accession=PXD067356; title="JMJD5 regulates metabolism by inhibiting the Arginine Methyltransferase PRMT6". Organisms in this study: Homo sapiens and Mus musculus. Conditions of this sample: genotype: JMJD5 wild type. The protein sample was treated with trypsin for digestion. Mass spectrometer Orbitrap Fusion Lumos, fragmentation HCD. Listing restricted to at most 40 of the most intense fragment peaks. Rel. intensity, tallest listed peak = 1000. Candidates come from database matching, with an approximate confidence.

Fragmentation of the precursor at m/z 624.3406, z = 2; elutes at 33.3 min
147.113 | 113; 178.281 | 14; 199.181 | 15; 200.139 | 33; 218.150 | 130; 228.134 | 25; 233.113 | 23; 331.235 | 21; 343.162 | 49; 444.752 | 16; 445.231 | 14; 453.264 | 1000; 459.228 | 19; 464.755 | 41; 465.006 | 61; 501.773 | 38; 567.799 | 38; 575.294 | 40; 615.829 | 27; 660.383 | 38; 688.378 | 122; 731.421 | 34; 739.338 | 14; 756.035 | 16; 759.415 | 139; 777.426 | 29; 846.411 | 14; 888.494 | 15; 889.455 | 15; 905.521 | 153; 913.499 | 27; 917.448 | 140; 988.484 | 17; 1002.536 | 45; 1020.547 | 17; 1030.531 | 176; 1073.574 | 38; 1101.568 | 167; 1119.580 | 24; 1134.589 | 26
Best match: INDPRYSALAK (99%)
Calculated mass: 1246.6670 Da; Explained intensity: 83%; Cleavage: one end was not made by the enzyme
Fragment assignments: 147.11 is y1, 200.14 is a2, 218.15 is y2, 228.13 is b2, 331.24 is y3, 343.16 is b3, 444.75 is y8-NH3^2, 453.26 is y8^2, 459.23 is b8^2, 501.77 is y9-H2O^2, 567.80 is y10^2, 575.29 is int. PRYSA, 615.83 is p-NH3^2, 688.38 is int. PRYSAL, 846.41 is b7, 888.49 is y8-NH3, 889.46 is a8, 905.52 is y8, 917.45 is b8, 1002.54 is y9-H2O, 1020.55 is y9, 1030.53 is b9, 1073.57 is a10, 1101.57 is b10, 1134.59 is y10